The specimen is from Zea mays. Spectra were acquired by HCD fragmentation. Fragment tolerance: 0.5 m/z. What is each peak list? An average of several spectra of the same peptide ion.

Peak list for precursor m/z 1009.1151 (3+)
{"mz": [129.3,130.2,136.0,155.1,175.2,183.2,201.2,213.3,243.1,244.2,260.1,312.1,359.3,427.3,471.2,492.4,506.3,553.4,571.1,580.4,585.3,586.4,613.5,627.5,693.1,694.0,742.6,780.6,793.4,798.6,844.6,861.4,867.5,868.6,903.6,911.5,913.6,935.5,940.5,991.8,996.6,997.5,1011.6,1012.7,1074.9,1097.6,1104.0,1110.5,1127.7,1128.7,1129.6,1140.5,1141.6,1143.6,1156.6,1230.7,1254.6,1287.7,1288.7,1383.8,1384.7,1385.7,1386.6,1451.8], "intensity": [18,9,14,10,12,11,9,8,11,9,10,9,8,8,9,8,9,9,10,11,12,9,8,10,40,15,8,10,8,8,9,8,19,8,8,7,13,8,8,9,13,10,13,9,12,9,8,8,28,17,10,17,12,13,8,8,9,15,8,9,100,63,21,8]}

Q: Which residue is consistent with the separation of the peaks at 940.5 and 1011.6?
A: With a residue mass of 71.0, alanine (A) matches the gap of 71.1.

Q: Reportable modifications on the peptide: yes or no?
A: Yes, the following: carbamidomethylation on C12.

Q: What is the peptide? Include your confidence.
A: FWHNPEEAELEC[Carbamidomethyl]VPGSFESAEEYIR
Reliability: 0.99
Other possibilities: none found

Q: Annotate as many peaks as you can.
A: 175.2 y1 | 506.3 b8²⁺ | 571.1 b9²⁺ | 580.4 y4 | 585.3 b4 | 627.5 b10²⁺ | 693.1 y12²⁺ | 742.6 y13²⁺ | 780.6 y6 | 793.4 b6-H2O | 867.5 y7 | 868.6 y7 iso1 | 940.5 b7 | 996.6 y8 | 997.5 y8 iso1 | 1011.6 b8 | 1012.7 b8 iso1 | 1140.5 b9 | 1141.6 b9 iso1 | 1143.6 y9 | 1230.7 y10 | 1287.7 y11 | 1288.7 y11 iso1 | 1384.7 y12 | 1385.7 y12 iso1

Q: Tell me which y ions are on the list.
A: y1, y4, y6, y7, y8, y9, y10, y11, y12 and y13.